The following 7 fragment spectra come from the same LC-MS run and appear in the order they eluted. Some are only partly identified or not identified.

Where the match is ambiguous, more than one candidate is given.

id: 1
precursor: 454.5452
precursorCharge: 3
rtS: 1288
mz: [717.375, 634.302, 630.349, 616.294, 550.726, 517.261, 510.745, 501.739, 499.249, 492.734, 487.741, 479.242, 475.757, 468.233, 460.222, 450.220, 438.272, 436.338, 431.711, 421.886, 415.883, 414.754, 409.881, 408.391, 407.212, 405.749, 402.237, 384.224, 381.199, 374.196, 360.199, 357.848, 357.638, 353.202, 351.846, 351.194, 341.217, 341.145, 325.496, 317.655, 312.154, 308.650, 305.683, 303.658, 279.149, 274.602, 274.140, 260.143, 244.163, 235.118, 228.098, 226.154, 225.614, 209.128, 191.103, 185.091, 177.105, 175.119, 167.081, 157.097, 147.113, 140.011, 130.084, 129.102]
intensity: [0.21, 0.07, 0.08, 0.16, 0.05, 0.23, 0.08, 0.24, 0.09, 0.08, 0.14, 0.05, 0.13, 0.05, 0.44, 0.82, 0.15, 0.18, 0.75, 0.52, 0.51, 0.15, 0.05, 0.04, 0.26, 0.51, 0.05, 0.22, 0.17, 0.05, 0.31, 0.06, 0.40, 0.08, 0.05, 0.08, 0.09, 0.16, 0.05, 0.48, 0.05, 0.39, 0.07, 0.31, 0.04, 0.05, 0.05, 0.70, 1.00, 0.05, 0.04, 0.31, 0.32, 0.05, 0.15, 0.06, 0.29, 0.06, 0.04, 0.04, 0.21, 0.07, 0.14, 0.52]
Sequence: RSHS[+79.9663]PSIDGTPK (confident, 99%)
Elemental formula: C53H89N18O22P
Bonds covered: 8 of 11
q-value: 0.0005
Neutral mass: 1360.614 Da
Residues the ladder does not order: R1-H3, G9-T10
Peak assignments:
  147.113 y1
  244.163 y2
  402.237 y4
  517.261 y5
  630.349 y6
  717.375 y7
  381.199 b3
  191.103 b3++
  274.602 b4++
  129.102 y1-H2O
  130.084 y1-NH3
  226.154 y2-H2O
  384.224 y4-H2O
  499.249 y5-H2O
  450.220 b4-H3PO4
  225.614 b4-H3PO4++
  274.140 b5-H3PO4++
  634.302 b6-H3PO4
  317.655 b6-H3PO4++
  357.638 b6-H2O++
  374.196 b7-H3PO4++
  431.711 b8-H3PO4++
  460.222 b9-H3PO4++
  510.745 b10-H3PO4++
  550.726 b10-H2O++
  353.202 a3
  421.886 precursor-H3PO4+++
  157.097 int PS-CO
  167.081 int PS-H2O
  185.091 int PS

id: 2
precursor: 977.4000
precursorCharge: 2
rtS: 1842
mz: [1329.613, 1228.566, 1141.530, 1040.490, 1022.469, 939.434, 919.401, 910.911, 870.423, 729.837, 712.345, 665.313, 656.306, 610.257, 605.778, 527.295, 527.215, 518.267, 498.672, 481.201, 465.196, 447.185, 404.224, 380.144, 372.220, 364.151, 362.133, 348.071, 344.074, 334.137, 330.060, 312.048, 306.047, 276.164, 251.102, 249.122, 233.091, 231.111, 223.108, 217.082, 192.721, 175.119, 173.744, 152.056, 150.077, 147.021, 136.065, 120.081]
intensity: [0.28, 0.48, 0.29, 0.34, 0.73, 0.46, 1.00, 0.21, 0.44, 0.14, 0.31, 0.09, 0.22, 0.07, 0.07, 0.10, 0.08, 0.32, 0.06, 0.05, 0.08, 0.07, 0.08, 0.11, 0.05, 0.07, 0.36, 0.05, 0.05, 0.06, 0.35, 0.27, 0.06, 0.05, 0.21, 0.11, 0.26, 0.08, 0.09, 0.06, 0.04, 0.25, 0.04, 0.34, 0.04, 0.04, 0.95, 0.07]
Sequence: YSEFTSTTS[+79.9663]GTGHNQTR (probable, 90%); else YSEFTSTTSGT[+79.9663]GHNQTR (unlikely, 5%)
Elemental formula: C77H117N24O34P
Bonds covered: 9 of 16
Neutral mass: 1952.785 Da
Residues the ladder does not order: Y1-S2, T5-S9, G10-T11, G12-H13
Peak assignments (first sequence):
  175.119 y1
  276.164 y2
  404.224 y3
  518.267 y4
  712.345 y6
  870.423 y8
  251.102 b2
  380.144 b3
  527.215 b4
  939.434 y9-H3PO4
  1040.490 y10-H3PO4
  1141.530 y11-H3PO4
  1228.566 y12-H3PO4
  1329.613 y13-H3PO4
  665.313 y13-H3PO4++
  233.091 b2-H2O
  362.133 b3-H2O
  610.257 b5-H2O
  223.108 a2
  217.082 int SE
  231.111 int FT-H2O
  249.122 int FT
  364.151 int SEF
  465.196 int SEFT
  120.081 imm F

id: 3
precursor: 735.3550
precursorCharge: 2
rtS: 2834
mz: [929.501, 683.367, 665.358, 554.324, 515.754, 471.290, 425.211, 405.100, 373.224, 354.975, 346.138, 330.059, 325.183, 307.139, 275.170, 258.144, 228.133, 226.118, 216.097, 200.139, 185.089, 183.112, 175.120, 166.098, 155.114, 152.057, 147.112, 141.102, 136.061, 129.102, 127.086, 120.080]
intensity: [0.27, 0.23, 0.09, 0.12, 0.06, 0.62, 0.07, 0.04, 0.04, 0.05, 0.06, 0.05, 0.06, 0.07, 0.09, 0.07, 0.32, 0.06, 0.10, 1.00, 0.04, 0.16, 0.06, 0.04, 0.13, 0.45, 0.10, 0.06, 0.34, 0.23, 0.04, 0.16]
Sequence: NINTFVET[+79.9663]PVQK (confident, 98%)
Elemental formula: C62H101N16O23P
Bonds covered: 4 of 11
Neutral mass: 1468.695 Da
Residues the ladder does not order: N1-I2, N3-T8, P9-V10
Peak assignments:
  147.112 y1
  275.170 y2
  471.290 y4
  228.133 b2
  129.102 y1-H2O
  258.144 y2-NH3
  554.324 y5-H3PO4
  683.367 y6-H3PO4
  929.501 y8-H3PO4
  425.211 b4-H2O
  200.139 a2
  216.097 int NT
  120.080 imm F

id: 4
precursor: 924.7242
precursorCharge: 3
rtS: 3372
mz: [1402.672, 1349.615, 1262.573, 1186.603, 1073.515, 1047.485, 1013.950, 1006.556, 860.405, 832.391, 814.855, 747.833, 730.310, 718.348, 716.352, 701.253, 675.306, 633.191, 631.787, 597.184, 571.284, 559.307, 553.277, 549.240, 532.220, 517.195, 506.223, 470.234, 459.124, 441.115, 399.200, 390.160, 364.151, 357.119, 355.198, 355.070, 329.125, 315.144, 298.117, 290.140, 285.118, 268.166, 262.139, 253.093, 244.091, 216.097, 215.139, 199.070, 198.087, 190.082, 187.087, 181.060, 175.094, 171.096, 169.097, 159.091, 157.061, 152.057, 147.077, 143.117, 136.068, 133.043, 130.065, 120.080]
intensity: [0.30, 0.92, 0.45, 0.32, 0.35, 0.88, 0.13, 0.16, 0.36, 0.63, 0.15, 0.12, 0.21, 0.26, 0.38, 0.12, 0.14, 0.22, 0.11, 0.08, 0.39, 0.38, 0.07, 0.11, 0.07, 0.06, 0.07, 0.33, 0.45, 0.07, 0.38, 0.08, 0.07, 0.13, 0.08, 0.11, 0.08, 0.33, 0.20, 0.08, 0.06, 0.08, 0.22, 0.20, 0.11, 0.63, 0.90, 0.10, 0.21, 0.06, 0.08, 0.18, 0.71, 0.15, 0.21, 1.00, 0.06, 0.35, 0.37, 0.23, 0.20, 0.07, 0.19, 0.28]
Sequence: SSSQY[+79.9663]IESFWQSSQSQNFTAHDK (possible, 55%); else SS[+79.9663]SQYIESFWQSSQSQNFTAHDK (unlikely, 20%); else SSS[+79.9663]QYIESFWQSSQSQNFTAHDK (unlikely, 15%); else S[+79.9663]SSQYIESFWQSSQSQNFTAHDK (unlikely, 10%)
Neutral mass: 2771.151 Da
Peak assignments (first sequence):
  262.139 y2
  399.200 y3
  470.234 y4
  571.284 y5
  718.348 y6
  832.391 y7
  1047.485 y9
  1262.573 y11
  631.787 y11++
  1349.615 y12
  675.306 y12++
  1013.950 y17++
  390.160 b4
  633.191 b5
  553.277 y5-H2O
  157.061 b2-H2O
  244.091 b3-H2O
  147.077 a2
  198.087 int SQ-H2O
  216.097 int SQ
  253.093 int HD
  315.144 int WQ
  329.125 int Y[+79.9663]I-CO
  357.119 int Y[+79.9663]I
  364.151 int ESF
  441.115 int SQY[+79.9663]-H2O
  459.124 int SQY[+79.9663]
  120.080 imm F
  159.091 imm W

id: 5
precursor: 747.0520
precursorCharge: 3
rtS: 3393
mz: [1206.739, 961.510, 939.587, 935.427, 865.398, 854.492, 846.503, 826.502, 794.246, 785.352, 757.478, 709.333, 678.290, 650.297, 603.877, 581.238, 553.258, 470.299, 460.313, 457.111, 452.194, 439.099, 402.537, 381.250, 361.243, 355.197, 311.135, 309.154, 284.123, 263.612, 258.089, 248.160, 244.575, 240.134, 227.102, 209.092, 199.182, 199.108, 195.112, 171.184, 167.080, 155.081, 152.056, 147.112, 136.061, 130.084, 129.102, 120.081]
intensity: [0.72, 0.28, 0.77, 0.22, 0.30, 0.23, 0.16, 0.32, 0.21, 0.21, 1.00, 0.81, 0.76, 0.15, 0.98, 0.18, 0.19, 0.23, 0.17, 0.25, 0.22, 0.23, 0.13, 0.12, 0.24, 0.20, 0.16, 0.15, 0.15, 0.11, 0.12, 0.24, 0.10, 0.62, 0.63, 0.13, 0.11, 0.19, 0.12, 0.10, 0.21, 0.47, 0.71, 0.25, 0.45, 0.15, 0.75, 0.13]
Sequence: KEPPPC[+57.0215]PEPGILS[+79.9663]PSIVLTK (confident, 99%)
Elemental formula: C98H164N23O32PS
Bonds covered: 8 of 19
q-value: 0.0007
Neutral mass: 2238.134 Da
Residues the ladder does not order: K1-P3, P4-C6, P7-E8, P9-S13, P14-I16
Peak assignments:
  147.112 y1
  248.160 y2
  361.243 y3
  460.313 y4
  757.478 y7
  355.197 b3
  709.333 b6
  935.427 b8
  129.102 y1-H2O
  130.084 y1-NH3
  826.502 y8-H3PO4
  939.587 y9-H3PO4
  470.299 y9-H3PO4++
  1206.739 y12-H3PO4
  603.877 y12-H3PO4++
  240.134 b2-H2O
  155.081 int PG
  195.112 int PP
  199.108 int EP-CO
  209.092 int EP-H2O
  227.102 int EP
  258.089 int PC[+57.0215]
  284.123 int EPG
  381.250 int PGIL
  452.194 int PPPC[+57.0215]
  581.238 int PPC[+57.0215]PE
  678.290 int PPPC[+57.0215]PE

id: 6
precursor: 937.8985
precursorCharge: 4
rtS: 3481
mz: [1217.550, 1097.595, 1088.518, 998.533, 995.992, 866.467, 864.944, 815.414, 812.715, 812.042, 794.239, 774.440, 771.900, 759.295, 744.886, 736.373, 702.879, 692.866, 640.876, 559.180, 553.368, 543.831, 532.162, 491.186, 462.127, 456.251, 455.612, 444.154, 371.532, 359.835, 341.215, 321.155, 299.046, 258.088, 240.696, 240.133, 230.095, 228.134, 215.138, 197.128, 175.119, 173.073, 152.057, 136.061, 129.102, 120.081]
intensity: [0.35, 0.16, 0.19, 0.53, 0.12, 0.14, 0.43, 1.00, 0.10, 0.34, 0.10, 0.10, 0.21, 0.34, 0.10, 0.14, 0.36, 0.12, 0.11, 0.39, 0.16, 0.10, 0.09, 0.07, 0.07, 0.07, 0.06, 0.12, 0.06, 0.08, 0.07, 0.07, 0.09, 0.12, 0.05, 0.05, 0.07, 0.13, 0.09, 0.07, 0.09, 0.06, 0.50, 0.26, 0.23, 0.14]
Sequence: S[+79.9663]MSEDGGLQESNPC[+57.0215]ADDFVSASTADVSHTNLGTIR (possible, 55%); else SMS[+79.9663]EDGGLQESNPC[+57.0215]ADDFVSASTADVSHTNLGTIR (unlikely, 30%); else anything else (unlikely, 15%)
Neutral mass: 3747.565 Da
Peak assignments (first sequence):
  175.119 y1
  774.440 y7
  456.251 y8++
  998.533 y9
  1097.595 y10
  692.866 y13++
  736.373 y14++
  771.900 y15++
  815.414 y16++
  864.944 y17++
  995.992 y19++
  1217.550 y23++
  812.042 y23+++
  299.046 b2
  532.162 b5-H3PO4
  759.295 b8-H3PO4
  197.128 int TI-H2O
  215.138 int TI
  228.134 int NL
  230.095 int PC[+57.0215]-CO
  258.088 int PC[+57.0215]
  444.154 int PC[+57.0215]AD
  462.127 int C[+57.0215]ADD
  559.180 int PC[+57.0215]ADD
  120.081 imm F

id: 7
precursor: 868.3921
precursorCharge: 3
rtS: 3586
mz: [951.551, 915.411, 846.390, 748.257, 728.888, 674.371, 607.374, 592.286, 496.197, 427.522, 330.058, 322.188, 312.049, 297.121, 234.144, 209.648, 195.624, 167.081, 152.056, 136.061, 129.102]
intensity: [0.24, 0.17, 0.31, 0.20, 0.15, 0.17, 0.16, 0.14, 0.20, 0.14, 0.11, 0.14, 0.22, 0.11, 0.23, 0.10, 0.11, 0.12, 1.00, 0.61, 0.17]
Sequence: SMAHS[+79.9663]PGPVSQAS[+79.9663]PGTSSAVLFLSK (likely, 65%); else S[+79.9663]MAHSPGPVSQAS[+79.9663]PGTSSAVLFLSK (unlikely, 10%); else SMAHS[+79.9663]PGPVS[+79.9663]QASPGTSSAVLFLSK (unlikely, 5%); else anything else (unlikely, 20%)
Neutral mass: 2602.154 Da
Peak assignments (first sequence):
  234.144 y2
  607.374 y5
  951.551 y9
  748.257 b7
  129.102 y1-H2O
  496.197 b5-H3PO4
  846.390 b9-H3PO4

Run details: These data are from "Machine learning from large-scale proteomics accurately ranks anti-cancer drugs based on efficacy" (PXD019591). Species of origin: Homo sapiens. Proteomic and phosphoproteomic profiling of a panel of AML, esophageal and hepatocellular carcinoma cell lines, each grown in three independent cultures, to train a machine learning model that ranks anti-cancer drugs by efficacy. Runs are basal profiles without drug treatment. Urea lysis, trypsin digestion, Oasis HLB desalting, TiO2 phosphopeptide enrichment; LC-MS/MS on Dionex UltiMate 3000 with Q Exactive Plus, 60 min gradient, data-dependent HCD acquisition. Sample details: material: cancer cell line. Proteins were proteolysed with trypsin. Acquired on Q Exactive Plus.